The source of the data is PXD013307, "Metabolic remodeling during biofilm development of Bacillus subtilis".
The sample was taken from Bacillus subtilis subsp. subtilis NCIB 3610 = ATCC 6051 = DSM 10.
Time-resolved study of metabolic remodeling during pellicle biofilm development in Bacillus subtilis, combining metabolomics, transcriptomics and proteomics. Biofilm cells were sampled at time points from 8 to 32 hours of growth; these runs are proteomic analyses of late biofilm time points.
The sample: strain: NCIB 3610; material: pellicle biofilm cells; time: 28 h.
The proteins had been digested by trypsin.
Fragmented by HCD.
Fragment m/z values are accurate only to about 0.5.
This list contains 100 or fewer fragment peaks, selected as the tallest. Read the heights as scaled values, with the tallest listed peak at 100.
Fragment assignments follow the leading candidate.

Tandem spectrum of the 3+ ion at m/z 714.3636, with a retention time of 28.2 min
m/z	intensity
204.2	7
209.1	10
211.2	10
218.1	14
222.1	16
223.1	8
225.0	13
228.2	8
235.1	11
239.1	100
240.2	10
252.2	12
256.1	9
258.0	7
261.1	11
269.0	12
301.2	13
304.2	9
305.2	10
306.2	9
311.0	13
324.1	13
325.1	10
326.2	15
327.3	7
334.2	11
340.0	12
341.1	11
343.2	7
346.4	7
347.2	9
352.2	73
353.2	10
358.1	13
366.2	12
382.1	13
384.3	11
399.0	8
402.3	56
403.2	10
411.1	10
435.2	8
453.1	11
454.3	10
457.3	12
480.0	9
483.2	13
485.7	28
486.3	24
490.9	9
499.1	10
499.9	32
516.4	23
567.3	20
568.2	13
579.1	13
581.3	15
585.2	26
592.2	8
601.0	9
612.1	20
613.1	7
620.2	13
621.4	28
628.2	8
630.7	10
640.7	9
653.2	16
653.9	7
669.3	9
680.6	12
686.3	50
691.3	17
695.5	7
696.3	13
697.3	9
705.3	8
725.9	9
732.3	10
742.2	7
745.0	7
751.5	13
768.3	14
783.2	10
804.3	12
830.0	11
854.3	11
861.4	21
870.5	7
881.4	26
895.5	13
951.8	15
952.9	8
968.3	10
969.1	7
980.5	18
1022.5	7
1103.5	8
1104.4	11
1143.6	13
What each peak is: {"218.1": "y2", "305.2": "y3", "402.3": "y4", "516.4": "y5", "768.3": "y7", "881.4": "y8", "980.5": "y9", "1143.6": "y10", "640.7": "y11^2+", "669.3": "y12^2+", "725.9": "y13^2+", "830.0": "y15^2+", "895.5": "y16^2+", "239.1": "b2", "352.2": "b3", "483.2": "b4", "620.2": "b5", "691.3": "b6", "346.4": "b6^2+", "861.4": "b8", "499.9": "b9^2+", "581.3": "b10^2+", "630.7": "b11^2+", "745.0": "b13^2+", "870.5": "b15^2+", "334.2": "b3-18", "490.9": "y9^2+ or b9-18^2+", "353.2": "b3 M+1", "403.2": "y4 M+1"}
Peptide call: THLMHAIGHYVIDHNPSAK
Certainty: 99%
Alternatives: none found
Elemental formula: C95H145N29O26S
Calculated monoisotopic mass: 2140.0636 Da
Intensity explained: 41%
Bonds covered: 16 of 18
Species: Bacillus subtilis
Observed mass: 2140.069 Da
Stretches of unproven order: T1-H2, A18-K19